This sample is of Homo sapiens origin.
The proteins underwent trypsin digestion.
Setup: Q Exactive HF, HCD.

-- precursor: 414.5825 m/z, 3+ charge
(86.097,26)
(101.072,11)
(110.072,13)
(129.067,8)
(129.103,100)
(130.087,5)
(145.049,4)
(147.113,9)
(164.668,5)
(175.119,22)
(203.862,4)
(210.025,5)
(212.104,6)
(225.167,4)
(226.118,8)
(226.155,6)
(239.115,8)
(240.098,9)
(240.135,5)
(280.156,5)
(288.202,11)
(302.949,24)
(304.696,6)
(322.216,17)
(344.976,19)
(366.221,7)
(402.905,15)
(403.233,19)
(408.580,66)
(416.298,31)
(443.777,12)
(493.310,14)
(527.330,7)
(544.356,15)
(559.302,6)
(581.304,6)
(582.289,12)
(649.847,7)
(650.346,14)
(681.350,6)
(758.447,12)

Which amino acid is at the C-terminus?
Arginine (R)

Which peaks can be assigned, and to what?
prec-H2O+++: 408.580
y3: 416.298
imm(L/I): 86.097
y1: 175.119
y5++: 322.216
y4: 544.356
y8++: 493.310
y6: 758.447
y7++: 443.777
b5-NH3: 582.289
a1: 101.072
y2: 288.202
b2-NH3: 240.098
b2-H2O: 239.115
y4-NH3: 527.330
b6-NH3: 681.350
b5-H2O: 581.304

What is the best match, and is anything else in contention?
QQVKDVQKLR, 99%

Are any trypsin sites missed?
The sequence shows 2: after K4 and K8.

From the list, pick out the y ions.
y1, y2, y3, y4, y5, y6, y7 and y8.